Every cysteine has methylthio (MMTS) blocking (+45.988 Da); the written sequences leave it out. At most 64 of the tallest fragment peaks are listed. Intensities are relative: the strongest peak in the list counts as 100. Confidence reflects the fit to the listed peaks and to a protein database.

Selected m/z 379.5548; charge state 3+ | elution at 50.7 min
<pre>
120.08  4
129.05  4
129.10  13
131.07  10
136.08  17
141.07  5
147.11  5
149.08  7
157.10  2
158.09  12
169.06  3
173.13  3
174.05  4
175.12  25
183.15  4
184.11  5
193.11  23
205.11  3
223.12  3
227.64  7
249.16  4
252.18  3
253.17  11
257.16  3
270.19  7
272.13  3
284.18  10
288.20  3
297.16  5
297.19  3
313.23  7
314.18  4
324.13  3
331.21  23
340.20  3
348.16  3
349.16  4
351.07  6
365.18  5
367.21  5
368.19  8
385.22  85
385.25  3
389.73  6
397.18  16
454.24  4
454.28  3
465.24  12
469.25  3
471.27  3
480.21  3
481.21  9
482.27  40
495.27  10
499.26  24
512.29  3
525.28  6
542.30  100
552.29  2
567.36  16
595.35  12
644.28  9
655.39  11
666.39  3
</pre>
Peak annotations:
175.12  y1 +R
331.21  y3 +GV
471.27  y5 +S[Dehydrated]A
542.30  y6 +A
655.39  y7 +L
512.29  y10++ +RDP
270.19  b2 +LR
385.22  b3 +D
193.11  b3++
482.27  b4 +P
595.35  b5 +L
666.39  b6 +A
158.09  y1-NH3
257.16  y2-NH3
314.18  y3-NH3
454.24  y5-NH3
525.28  y6-NH3
252.18  b2-H2O
253.17  b2-NH3
367.21  b3-H2O
368.19  b3-NH3
184.11  b3-H2O++
465.24  b4-NH3
454.28  a4
567.36  a5
129.10  int(GV-CO)
141.07  int(AS[Dehydrated])
157.10  int(GV)
272.13  int(RD)
297.16  int(S[Dehydrated]AGV)
Proposed peptide: LRDPLAS[Dehydrated]AGVR
Confidence: probable
PTMs: dehydration on S7
Precursor mass error: -3.2 ppm
Intensity explained: 69%
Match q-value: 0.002
Precursor neutral mass: 1135.643 Da

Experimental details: Sample from Marchantia polymorpha. The sample was digested using trypsin. Recorded with HCD fragmentation (instrument: Orbitrap Exploris 480).